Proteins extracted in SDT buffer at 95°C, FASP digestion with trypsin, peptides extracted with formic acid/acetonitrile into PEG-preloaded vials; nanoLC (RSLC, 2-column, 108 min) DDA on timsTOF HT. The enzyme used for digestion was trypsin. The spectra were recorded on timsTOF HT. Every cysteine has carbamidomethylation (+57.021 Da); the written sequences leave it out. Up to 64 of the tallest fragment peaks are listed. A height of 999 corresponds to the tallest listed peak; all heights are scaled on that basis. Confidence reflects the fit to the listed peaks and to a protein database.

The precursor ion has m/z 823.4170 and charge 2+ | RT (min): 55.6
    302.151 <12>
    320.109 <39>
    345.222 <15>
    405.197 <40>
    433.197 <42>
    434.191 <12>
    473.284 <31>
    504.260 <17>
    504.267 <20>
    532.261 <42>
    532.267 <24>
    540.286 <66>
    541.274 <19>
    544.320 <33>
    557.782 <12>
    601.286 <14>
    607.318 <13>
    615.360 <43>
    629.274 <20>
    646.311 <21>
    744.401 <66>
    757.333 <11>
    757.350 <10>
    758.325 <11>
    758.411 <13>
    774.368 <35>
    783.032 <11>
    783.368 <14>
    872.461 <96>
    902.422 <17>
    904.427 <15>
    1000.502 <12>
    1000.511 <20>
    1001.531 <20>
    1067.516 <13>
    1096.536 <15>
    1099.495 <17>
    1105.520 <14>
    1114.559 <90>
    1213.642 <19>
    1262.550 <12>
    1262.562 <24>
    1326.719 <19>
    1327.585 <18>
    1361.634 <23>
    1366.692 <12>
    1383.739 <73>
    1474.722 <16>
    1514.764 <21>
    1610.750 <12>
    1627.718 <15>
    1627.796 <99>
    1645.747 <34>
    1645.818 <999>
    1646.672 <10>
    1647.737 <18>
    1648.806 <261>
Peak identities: 302.151 = internal MGL | 320.109 = b_3 | 345.222 = y_3 | 405.197 = a_4 | 433.197 = b_4 | 473.284 = y_4 | 504.267 = a_5 | 532.261 = b_5 | 544.320 = y_5 | 557.782 = y_10 2+ | 607.318 = y_11 2+ | 615.360 = y_6 | 629.274 = b_6-NH3 | 646.311 = b_6 | 744.401 = y_7 | 757.333 = b_7-NH3 | 774.368 = b_7 | 872.461 = y_8 | 902.422 = b_8 | 1000.511 = y_9 | 1096.536 = y_10-H2O | 1114.559 = y_10 | 1213.642 = y_11 | 1326.719 = y_12 | 1366.692 = y_13-NH3 | 1383.739 = y_13 | 1514.764 = y_14 | 1645.818 = parent
Top hit: MMGLVNQQEAAQAVR, 0.99
PTMs: none | Error: +7.2 ppm | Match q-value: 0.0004 | Precursor neutral mass: 1644.819 Da | Order not shown by the fragments: A13-R15